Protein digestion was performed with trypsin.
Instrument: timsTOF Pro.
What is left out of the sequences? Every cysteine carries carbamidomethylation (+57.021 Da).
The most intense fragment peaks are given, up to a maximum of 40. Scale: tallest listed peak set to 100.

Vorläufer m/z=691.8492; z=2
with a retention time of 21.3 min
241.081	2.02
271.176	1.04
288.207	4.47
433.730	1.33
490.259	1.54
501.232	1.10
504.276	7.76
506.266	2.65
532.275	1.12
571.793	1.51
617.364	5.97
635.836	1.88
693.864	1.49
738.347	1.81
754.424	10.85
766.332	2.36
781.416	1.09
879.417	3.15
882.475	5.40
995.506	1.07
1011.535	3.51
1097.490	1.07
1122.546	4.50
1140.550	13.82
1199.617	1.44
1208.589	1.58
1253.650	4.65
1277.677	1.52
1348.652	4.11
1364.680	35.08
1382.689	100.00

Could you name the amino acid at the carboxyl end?
Arginine (R).

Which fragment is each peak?
271.176 [y2-NH3], 288.207 [y2], 504.276 [y4], 506.266 [y8^2+], 617.364 [y5], 738.347 [a6], 754.424 [y6], 766.332 [b6], 879.417 [b7], 882.475 [y7], 1011.535 [y8], 1122.546 [y9-H2O], 1140.550 [y9], 1208.589 [b10], 1253.650 [y10], 1382.689 [parent]

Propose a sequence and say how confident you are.
1. EIEEQHLSEIR: 99%

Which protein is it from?
Candidate beta-glycosyltransferase Glycosyltransferase family 2 (Fjoh_0314, A5FN65), residues 215 to 225.

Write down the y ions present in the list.
y2, y4, y5, y6, y7, y8, y9 and y10.

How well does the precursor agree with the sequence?
The m/z should be 691.8492 in theory, so the error is +0.1 ppm.